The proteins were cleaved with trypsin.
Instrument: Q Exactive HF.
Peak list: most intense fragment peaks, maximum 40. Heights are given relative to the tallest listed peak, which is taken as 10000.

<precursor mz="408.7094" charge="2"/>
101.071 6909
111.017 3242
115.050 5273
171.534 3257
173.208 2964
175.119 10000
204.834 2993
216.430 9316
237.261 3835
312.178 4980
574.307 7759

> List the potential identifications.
{"GGQYVHR": "99%"}

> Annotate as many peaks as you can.
* 101.071 = immonium Q
* 115.050 = b2
* 175.119 = y1
* 312.178 = y2
* 574.307 = y4

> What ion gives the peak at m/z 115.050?
At m/z 115.050: b2, corresponding to the first 2 residues (GG), charge 1+.

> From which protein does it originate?
GMP synthase [glutamine-hydrolyzing] subunit A (guaAA, Q58970), residues 8 to 14.

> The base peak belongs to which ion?
Assignment for m/z 175.119: y1, i.e. the last residue (R), charge 1+.

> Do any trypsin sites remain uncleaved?
Zero missed sites.